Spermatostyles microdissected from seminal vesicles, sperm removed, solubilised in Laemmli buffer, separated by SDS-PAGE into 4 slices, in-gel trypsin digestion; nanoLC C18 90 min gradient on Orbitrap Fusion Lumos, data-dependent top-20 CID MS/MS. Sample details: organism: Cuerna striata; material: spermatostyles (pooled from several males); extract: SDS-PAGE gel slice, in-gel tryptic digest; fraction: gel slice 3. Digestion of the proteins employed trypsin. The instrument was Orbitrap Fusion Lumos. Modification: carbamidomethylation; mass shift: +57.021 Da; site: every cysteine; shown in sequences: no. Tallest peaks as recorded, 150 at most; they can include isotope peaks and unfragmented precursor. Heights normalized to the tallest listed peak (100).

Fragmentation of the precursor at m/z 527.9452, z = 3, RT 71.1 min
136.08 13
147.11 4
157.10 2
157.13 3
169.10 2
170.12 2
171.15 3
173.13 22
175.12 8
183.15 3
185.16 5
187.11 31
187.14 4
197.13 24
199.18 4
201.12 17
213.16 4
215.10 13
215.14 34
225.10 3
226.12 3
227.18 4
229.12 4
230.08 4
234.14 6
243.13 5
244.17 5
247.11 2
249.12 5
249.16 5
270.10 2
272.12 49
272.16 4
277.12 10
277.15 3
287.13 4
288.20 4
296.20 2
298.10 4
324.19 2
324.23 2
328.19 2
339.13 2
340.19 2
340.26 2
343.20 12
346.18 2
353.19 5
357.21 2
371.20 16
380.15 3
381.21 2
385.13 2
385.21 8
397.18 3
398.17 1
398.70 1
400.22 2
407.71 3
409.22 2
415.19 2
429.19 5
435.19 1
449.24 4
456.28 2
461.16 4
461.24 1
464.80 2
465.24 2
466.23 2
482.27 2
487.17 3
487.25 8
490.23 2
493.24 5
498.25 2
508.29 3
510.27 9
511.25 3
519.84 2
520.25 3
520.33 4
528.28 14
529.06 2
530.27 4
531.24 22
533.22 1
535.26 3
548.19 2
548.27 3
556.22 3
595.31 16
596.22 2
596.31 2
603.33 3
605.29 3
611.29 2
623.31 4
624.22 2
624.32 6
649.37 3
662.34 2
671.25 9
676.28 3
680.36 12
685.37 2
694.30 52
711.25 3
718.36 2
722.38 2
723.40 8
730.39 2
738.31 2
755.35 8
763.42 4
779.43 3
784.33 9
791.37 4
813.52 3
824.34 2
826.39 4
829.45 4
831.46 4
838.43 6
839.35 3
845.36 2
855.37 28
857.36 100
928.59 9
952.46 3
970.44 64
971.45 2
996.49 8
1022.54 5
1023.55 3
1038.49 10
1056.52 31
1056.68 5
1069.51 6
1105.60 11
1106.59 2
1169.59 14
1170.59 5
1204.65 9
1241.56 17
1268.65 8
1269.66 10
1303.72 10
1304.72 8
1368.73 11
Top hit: DVVVM[Oxidation]ALDKPWHR (confidence 0.90)
Mods: oxidation on M5; Formula: C71H112N20O19S; Explained intensity: 15%; Protein match: LIM zinc-binding domain-containing protein (g.16566, A0A1B6FL25); Residues: 84-96; Observed mass: 1580.814 Da
Peak annotations:
175.12 y1 +R
498.25 y3 +WH
595.31 y4 +P
723.40 y5 +K
838.43 y6 +D
1022.54 y8 +AL
1169.59 y9 +M[Oxidation]
1268.65 y10 +V
215.10 b2 +DV
1105.60 y9-CH4SO
1204.65 y10-CH4SO
1303.72 y11-CH4SO
187.11 a2
596.31 y4 iso1
1023.55 y8 iso1
1170.59 y9 iso1
1269.66 y10 iso1
1304.72 y11-CH4SO iso1
Likely interfering peptide: EIVGDVLYYCHSK/3 at m/z 528.26, with y1 147.11, y2 234.14, b2 243.13, y3 371.20, y4 531.24, y5 694.30, y6 857.36, y7 970.44, y8 1069.51, y10 1241.56